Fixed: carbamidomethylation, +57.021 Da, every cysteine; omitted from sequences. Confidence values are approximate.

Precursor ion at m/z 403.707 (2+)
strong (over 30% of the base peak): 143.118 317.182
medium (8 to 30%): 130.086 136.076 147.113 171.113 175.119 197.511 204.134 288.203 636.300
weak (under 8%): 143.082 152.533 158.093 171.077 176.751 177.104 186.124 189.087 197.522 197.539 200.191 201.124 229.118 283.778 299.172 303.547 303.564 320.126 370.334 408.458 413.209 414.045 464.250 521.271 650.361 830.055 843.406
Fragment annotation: 147.113 [y1 +K]; 204.134 [y2 +G]; 317.182 [y3 +P[+15.9949]]; 464.250 [y4 +F]; 521.271 [y5 +G]; 636.300 [y6 +D]; 171.113 [b2 +GL]; 130.086 [y1-NH3]; 186.124 [y2-H2O]; 299.172 [y3-H2O]; 143.118 [a2]; 143.082 [internal-P[+15.9949]G-CO]; 171.077 [internal-P[+15.9949]G]; 201.124 [internal-LD-CO]; 229.118 [internal-LD]; 320.126 [internal-DGF]
Call: GLDGFP[+15.9949]GK [good]
Modified residues: oxidation on P6
Elemental formula: C36H55N9O12
Calculated monoisotopic mass: 805.3970 Da
Intensity explained: 77%
Backbone bonds with an ion: 6 of 7
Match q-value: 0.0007
Observed mass: 805.399 Da

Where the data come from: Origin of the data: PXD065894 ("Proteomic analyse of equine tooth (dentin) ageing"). This sample is of Equus caballus origin. Sample details: material: dentin. Proteins were proteolysed with trypsin. What were the spectra measured on? Q Exactive HF.